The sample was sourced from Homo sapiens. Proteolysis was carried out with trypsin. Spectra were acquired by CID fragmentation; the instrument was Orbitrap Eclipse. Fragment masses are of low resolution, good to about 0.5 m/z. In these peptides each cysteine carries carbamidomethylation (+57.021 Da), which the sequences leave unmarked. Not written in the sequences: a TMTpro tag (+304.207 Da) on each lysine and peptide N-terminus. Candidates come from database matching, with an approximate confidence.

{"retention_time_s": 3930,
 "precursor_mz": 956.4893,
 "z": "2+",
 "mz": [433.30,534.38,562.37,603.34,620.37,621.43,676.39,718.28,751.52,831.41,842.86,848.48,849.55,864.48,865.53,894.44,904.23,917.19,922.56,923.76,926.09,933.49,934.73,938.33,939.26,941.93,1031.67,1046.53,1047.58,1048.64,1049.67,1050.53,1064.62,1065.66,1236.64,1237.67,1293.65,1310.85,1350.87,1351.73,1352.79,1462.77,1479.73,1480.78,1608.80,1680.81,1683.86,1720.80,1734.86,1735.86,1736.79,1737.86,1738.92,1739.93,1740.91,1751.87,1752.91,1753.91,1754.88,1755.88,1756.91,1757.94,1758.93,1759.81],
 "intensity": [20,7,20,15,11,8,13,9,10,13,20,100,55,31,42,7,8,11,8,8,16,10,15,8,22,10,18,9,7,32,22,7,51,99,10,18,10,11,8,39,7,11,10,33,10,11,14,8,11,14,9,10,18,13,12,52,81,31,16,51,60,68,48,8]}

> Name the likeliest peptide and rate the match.
QENGDLSPFSGTSLR, 0.99

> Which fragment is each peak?
b1 433.30 | a2 534.38 | b2 562.37 | y6-NH3 603.34 | y6 620.37 | b3 676.39 | b5-NH3 831.41 | b5 848.48 | b5 13C 849.55 | y8 864.48 | a6 or y9-H2O 933.49 | y10-H2O 1046.53 | b7 1048.64 | b7 13C 1049.67 | y10 1064.62 | y12 1236.64 | y13 1350.87 | y14-NH3 1462.77 | y14 1479.73 | b14-NH3 1720.80

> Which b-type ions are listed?
b1, b2, b3, b5 and b7.